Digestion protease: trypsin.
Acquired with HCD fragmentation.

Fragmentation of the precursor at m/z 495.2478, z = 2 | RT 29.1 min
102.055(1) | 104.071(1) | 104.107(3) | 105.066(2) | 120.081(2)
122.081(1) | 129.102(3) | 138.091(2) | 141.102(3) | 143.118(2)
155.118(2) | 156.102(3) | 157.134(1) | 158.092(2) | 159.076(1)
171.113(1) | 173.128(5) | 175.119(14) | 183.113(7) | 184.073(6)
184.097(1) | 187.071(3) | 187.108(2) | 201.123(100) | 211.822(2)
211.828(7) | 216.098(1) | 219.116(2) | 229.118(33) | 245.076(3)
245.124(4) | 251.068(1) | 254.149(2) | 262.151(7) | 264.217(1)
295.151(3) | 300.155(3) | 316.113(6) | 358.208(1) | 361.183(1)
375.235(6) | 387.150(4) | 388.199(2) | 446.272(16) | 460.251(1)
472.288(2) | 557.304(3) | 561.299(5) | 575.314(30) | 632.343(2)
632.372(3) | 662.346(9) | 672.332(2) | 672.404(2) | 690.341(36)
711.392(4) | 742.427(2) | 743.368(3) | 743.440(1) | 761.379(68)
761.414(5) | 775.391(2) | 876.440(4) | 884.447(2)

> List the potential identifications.
DLADEAISR [very high]

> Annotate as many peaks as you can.
Imm-E	102.055
y1-NH3	158.092
int(AD-CO)	159.076
y1	175.119
int(AD)	187.071
a2	201.123
b2	229.118
int(DE)	245.076
y2-NH3	245.124
y2	262.151
b3	300.155
int(ADE)	316.113
y3-NH3	358.208
y3	375.235
int(ADEA)	387.150
y4	446.272
y5-H2O	557.304
y5	575.314
y6-H2O	672.332
y6	690.341
y7-H2O	743.368
y7	761.379

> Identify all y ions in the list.
y1, y2, y3, y4, y5, y6 and y7.